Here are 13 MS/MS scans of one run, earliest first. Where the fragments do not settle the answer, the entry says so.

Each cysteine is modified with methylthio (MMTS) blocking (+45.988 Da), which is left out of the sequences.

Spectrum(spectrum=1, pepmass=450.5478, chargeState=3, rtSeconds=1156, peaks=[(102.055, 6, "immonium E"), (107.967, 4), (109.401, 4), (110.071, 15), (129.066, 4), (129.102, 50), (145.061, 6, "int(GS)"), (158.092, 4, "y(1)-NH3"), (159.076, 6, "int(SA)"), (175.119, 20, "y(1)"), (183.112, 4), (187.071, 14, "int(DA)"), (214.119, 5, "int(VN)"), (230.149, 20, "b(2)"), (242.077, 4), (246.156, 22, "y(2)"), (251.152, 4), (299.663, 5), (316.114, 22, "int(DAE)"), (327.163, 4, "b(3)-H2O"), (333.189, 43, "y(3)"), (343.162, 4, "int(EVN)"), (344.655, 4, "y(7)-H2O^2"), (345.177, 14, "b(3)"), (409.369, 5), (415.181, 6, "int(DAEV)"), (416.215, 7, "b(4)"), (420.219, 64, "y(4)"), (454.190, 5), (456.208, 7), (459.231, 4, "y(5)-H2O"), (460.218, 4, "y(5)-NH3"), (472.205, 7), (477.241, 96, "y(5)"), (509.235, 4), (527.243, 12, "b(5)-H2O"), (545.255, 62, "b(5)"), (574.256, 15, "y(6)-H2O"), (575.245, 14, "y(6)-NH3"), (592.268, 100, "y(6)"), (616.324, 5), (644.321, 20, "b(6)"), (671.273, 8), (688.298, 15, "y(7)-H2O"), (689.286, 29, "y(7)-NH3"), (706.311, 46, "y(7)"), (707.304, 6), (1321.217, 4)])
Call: TKDAEVNN[Deamidated]GSSAR (confidence 99%)

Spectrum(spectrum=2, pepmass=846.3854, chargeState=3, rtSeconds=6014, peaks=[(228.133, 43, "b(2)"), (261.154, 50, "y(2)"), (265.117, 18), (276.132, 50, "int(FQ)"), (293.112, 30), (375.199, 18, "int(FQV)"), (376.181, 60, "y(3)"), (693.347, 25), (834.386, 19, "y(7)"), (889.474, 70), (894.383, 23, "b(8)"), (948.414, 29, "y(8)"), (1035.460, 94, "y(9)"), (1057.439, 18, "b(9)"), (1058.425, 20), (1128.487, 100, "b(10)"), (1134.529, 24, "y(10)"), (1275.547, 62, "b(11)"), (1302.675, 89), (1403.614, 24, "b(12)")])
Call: LNADVEHDYAFQVSNEDTIN[Deamidated]NK (confidence 90%)

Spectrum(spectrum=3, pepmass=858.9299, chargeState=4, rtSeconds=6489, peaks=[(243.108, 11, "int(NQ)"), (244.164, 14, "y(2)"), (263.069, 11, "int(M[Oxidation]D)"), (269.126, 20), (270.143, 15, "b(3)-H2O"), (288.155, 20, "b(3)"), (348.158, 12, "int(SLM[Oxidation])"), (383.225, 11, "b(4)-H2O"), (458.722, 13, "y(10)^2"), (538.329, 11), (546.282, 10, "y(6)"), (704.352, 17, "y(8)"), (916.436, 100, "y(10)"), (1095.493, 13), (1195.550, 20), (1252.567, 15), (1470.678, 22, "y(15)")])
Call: SLSLM[Oxidation]DPALQKPFNQKFPNSQQPDSAGASSPK selected as M+1 (confidence 55%)

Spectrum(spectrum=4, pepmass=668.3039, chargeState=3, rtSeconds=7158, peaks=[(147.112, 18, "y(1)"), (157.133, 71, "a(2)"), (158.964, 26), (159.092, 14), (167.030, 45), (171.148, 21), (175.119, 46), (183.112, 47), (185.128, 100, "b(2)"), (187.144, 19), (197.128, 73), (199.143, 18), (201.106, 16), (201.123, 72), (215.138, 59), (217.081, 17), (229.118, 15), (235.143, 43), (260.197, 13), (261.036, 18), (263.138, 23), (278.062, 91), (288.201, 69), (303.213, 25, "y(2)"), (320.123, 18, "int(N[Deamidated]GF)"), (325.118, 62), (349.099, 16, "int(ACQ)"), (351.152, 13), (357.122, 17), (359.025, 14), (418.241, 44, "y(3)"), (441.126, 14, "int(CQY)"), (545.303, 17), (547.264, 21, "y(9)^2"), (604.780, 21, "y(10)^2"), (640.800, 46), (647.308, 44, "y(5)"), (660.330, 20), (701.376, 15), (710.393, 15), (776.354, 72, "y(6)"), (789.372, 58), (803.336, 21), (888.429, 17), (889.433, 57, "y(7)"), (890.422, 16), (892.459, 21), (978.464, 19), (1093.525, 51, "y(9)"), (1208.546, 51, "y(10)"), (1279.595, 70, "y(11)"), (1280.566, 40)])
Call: LACQYVAN[Deamidated]GFLENDDRK (confidence 90%)

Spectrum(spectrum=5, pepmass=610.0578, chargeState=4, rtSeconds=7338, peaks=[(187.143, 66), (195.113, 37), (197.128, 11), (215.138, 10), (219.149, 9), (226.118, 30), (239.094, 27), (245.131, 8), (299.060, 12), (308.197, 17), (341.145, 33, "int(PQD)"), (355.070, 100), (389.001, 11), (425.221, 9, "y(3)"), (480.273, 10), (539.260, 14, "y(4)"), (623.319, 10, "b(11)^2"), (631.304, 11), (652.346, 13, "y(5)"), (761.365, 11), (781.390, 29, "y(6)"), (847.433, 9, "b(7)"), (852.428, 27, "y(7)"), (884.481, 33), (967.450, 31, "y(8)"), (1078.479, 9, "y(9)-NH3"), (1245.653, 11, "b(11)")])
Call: KFEQDKAN[Deamidated]GLIPQDAEINMFK (confidence 90%)

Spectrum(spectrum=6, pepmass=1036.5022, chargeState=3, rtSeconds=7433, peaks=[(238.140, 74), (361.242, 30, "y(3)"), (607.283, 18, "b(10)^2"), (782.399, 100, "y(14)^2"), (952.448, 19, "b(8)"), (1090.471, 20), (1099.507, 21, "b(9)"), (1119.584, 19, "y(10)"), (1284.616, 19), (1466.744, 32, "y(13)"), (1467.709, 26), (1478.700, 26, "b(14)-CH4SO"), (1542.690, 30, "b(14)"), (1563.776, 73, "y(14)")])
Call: HLM[Oxidation]PQDLTFNAGSNPPSYQSSEDVITIK selected as M+2 (confidence 90%)

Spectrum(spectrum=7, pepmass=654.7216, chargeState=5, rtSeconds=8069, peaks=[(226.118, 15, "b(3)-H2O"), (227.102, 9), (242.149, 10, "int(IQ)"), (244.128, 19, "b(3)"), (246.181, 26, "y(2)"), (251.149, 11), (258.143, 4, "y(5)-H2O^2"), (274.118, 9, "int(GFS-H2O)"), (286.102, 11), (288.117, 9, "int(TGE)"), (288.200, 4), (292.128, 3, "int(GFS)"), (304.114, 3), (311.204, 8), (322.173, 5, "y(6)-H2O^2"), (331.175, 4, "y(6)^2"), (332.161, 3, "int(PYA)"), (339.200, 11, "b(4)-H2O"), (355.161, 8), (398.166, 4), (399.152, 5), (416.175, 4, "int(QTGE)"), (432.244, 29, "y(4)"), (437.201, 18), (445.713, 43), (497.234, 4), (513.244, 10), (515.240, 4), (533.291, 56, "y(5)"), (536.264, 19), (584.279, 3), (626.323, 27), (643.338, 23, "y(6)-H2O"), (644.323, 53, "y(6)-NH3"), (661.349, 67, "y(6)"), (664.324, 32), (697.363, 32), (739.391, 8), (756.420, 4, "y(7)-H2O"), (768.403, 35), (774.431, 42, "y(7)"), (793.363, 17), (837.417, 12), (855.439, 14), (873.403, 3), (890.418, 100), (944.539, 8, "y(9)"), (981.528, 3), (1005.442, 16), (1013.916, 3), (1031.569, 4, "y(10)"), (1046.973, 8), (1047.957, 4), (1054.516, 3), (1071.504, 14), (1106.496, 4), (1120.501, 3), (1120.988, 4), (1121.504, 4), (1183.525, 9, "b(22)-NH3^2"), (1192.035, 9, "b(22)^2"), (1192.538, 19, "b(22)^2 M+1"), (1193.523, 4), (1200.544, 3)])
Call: AATLYCLSHGHKPYAIM[Oxidation]N[Deamidated]GFSGLIQTGEVK (confidence 90%)

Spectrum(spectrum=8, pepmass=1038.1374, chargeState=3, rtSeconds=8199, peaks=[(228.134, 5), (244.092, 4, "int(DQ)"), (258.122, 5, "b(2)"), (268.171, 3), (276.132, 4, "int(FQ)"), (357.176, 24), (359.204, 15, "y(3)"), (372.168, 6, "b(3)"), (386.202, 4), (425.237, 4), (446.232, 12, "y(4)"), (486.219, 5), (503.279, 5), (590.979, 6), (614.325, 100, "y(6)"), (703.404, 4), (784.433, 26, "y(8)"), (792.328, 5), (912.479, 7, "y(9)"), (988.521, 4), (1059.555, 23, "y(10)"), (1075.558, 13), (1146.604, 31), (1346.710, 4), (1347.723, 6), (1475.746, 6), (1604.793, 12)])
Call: WANPSEESLEDSYDQSNVFQGLPASPSR selected as M+2 (confidence 80%); WANPSEESLEDSYDQSN[Deamidated]VFQGLPASPSR selected as M+1 (confidence 5%)
Either deamidation, or the instrument picked a heavier isotope.

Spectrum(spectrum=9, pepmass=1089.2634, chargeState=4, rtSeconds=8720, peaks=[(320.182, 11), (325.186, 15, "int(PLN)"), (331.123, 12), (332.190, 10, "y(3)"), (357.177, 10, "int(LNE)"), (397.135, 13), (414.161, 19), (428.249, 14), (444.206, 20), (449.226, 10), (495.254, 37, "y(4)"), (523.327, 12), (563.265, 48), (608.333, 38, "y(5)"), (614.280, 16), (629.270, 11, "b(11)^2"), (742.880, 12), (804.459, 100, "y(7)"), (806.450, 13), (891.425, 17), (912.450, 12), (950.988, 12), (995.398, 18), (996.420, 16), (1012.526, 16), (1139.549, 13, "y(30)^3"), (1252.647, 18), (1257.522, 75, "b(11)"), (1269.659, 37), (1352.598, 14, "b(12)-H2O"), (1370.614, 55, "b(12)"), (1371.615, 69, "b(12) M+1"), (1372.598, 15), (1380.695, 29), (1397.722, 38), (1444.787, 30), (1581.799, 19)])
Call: VYSKDDTEGFDIPLNEENFNPM[Oxidation]SHN[Deamidated]GQLNNIPVIYANK (confidence 20%); VYSKDDTEGFDIPLNEENFNPM[Oxidation]SHNGQLNN[Deamidated]IPVIYANK (confidence 10%); VYSKDDTEGFDIPLNEENFNPM[Oxidation]SHNGQLNNIPVIYANK selected as M+1 (confidence 5%); VYSKDDTEGFDIPLNEENFNPM[Oxidation]SHNGQLN[Deamidated]NIPVIYANK (confidence 5%)
Either deamidation, or the instrument picked a heavier isotope.

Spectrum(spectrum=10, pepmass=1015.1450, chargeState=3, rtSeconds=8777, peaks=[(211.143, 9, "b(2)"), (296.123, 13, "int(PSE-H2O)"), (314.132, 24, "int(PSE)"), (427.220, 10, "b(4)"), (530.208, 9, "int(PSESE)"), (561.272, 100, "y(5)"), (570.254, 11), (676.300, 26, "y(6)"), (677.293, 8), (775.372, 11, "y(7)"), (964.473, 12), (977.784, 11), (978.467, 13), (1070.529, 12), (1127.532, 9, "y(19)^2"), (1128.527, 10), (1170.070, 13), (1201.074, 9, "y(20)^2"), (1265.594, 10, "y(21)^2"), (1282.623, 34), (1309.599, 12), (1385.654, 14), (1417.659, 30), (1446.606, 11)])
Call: IPSESEFDFNLLRPTM[Oxidation]NNFVN[Deamidated]GQSNR (confidence 90%)

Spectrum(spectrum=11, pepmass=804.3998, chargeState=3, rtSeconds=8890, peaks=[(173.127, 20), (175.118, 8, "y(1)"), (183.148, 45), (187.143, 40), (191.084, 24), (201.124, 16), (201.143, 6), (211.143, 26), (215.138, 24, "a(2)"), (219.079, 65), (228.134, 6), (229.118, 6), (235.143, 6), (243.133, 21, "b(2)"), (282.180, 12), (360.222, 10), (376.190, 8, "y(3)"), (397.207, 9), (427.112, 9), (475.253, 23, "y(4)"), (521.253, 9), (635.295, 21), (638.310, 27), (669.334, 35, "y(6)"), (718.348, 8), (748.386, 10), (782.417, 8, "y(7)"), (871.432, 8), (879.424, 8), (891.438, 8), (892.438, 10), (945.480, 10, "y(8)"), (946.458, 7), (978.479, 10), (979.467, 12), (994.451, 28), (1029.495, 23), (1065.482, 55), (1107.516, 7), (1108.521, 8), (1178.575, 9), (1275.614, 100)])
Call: ELIKDFFTLN[Deamidated]DEYIGHVSNR (confidence 80%)

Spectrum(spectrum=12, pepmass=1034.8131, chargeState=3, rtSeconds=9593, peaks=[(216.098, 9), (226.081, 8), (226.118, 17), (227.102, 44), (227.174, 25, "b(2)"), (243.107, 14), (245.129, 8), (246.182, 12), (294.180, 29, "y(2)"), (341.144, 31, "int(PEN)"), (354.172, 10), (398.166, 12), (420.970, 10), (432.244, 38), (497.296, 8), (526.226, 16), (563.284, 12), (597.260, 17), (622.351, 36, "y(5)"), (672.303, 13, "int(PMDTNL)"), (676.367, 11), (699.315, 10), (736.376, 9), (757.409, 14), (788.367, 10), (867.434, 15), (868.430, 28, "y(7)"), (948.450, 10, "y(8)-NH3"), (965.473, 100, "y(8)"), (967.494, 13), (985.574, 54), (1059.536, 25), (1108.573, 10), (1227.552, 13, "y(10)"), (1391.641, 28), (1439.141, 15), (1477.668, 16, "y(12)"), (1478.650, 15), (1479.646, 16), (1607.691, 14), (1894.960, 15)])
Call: ILPENTAM[Oxidation]FNPLHESYCLPMDTNLFK selected as M+2 (confidence 50%); ILPEN[Deamidated]TAM[Oxidation]FNPLHESYCLPMDTNLFK selected as M+1 (confidence 25%); ILPENTAM[Oxidation]FN[Deamidated]PLHESYCLPMDTNLFK selected as M+1 (confidence 15%)
Either deamidation, or the instrument picked a heavier isotope.

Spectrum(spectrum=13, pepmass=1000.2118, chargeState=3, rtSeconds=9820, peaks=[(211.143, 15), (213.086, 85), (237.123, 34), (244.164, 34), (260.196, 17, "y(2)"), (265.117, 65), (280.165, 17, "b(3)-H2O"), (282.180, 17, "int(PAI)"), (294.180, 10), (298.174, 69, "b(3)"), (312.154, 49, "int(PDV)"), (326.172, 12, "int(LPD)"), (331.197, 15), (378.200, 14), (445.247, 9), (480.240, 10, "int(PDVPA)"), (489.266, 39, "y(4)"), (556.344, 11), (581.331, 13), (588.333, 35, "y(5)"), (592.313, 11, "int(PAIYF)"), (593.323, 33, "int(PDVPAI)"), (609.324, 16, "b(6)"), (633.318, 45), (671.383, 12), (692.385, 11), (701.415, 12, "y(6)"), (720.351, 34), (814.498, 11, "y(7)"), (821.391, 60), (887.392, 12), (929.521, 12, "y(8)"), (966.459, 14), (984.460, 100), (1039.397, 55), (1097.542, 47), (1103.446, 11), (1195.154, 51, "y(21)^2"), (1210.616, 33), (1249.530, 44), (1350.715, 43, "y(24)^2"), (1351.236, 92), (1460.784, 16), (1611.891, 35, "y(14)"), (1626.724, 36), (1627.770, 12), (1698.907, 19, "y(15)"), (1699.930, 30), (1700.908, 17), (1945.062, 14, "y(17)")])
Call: SPLPDVPAIYFVSPTKENIDIIVNDLK selected as M+1 (confidence 90%)

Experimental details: The sample comes from Saccharomyces cerevisiae. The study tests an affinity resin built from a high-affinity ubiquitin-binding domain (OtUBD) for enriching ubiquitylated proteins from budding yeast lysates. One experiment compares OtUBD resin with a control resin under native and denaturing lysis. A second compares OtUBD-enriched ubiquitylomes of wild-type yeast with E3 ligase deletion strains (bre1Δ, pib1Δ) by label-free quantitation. Experimental condition: material: whole cell lysate, affinity pulldown eluate; medium: YPD; time: mid-exponential phase. Peptides were generated by digestion with trypsin. Recorded on Q Exactive.